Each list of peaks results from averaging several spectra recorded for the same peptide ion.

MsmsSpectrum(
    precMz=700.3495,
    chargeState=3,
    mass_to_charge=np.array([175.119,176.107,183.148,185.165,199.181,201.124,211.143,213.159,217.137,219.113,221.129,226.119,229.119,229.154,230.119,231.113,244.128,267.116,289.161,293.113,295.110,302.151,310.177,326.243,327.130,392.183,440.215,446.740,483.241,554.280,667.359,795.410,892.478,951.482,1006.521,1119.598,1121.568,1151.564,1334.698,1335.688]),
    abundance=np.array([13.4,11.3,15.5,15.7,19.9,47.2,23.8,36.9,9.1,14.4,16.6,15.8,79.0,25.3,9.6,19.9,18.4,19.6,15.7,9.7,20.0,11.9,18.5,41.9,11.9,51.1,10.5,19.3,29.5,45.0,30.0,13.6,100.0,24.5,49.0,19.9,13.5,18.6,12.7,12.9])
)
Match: VEYMLQ[Deamidated]SQINPQLAGHGGR
ID confidence: 0.40
Alternative assignments: VEYMLQSQ[Deamidated]INPQLAGHGGR (0.30); VEYMLQSQIN[Deamidated]PQLAGHGGR (0.25)
From protein: Fe/S biogenesis protein NfuA (nfuA, P63020); Location: 111-129; Organism: Escherichia coli
Explained peaks under the best match: y1 = 175.119, y3 = 289.161, y5 = 483.241, y6 = 554.280, y7 = 667.359, y9 = 892.478, y9^2+ = 446.740, y10 = 1006.521, y11 = 1119.598, y13 = 1334.698, b2 = 229.119, b3 = 392.183, a2 = 201.124, PQ internal = 226.119, YM-CO internal = 267.116, EY internal = 293.113, YM internal = 295.110, b2 iso1 = 230.119, y13 iso1 = 1335.688

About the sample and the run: Sample: Escherichia coli. How were the ions fragmented? By HCD.